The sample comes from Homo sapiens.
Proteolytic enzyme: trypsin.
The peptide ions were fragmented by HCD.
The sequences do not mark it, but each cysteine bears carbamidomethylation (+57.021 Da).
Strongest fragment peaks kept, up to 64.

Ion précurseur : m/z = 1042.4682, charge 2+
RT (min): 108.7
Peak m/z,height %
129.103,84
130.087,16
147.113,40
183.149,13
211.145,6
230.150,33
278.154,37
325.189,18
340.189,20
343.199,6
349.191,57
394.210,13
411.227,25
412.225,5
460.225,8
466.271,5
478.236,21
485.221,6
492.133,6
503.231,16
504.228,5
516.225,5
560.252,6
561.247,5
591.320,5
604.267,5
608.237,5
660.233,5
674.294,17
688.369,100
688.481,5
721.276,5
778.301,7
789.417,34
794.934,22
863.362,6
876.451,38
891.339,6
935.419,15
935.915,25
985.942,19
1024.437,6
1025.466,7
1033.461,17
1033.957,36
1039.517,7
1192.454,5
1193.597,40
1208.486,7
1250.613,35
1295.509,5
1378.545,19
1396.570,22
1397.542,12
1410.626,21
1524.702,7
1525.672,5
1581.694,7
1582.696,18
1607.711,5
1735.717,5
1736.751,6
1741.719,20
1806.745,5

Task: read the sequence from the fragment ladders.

For the precursor at m/z 1042.4682 in charge state 2+, the neutral mass is 2082.922 Da.

We read the y series from the C-terminus, starting from water plus a proton (19.018):
y1 147.113: +128.095 = K
y2 278.154: +131.041 = M
y3 349.191: +71.037 = A
y4 478.236: +129.045 = E
y5 591.320: +113.084 = L/I
y6 688.369: +97.049 = P
y7 789.417: +101.048 = T
y8 876.451: +87.034 = S
y9 1039.517: +163.066 = Y
y11 1193.597: +154.080 = possibly G + P (order not shown)
y12 1250.613: +57.016 = G
y13 1410.626: +160.013 = C(+57.02)
y15 1581.694: +171.068 = possibly G + N (order not shown)
y16 1741.719: +160.025 = C(+57.02)
Delta mass, final y ion to intact peptide (MH+): 342.21 = unidentified residues

The b ions, taken from the N-terminus, build up from a proton (1.007):
b? 343.199: +342.192 = possibly R + W (order not shown)
b? 503.231: +160.032 = C(+57.02)
b? 560.252: +57.021 = G
b? 674.294: +114.042 = N
b? 891.339: +217.045 = possibly C(+57.02) + G (order not shown)
b? 1208.486: +317.147 = unidentified residues
b? 1295.509: +87.023 = S
b? 1396.570: +101.061 = T

Partial sequence: <342.192>CGNCG<154.080>YSTPLEAMK. L is written for L/I.

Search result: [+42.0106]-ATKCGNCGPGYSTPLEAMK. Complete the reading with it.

- [+42.0106]-ATK: calculated 342.190, observed 342.192
- PG: calculated 154.074, observed 154.080
Calculated mass 2082.917 Da; observed 2082.922 Da.

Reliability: near certain
Marked peaks: 129.10 is y1-H2O; 130.09 is y1-NH3; 147.11 is y1; 183.15 is int. PL-CO; 211.15 is int. PL; 230.15 is int. TK; 278.15 is y2; 325.19 is b3-H2O; 340.19 is int. PLE; 343.20 is b3; 349.19 is y3; 411.23 is int. PLEA; 460.23 is y4-H2O; 478.24 is y4; 485.22 is b4-H2O; 492.13 is int. CGNC; 503.23 is b4; 560.25 is b5; 591.32 is y5; 674.29 is b6; 688.37 is y6; 789.42 is y7; 876.45 is y8; 891.34 is b8; 935.42 is y17^2; 935.92 is y17^2 13C; 985.94 is y18^2; 1033.46 is p-H2O^2; 1033.96 is p-NH3^2; 1039.52 is y9; 1193.60 is y11; 1208.49 is b11; 1250.61 is y12; 1295.51 is b12; 1378.55 is b13-H2O; 1396.57 is b13; 1410.63 is y13; 1524.70 is y14; 1581.69 is y15; 1735.72 is b16; 1741.72 is y16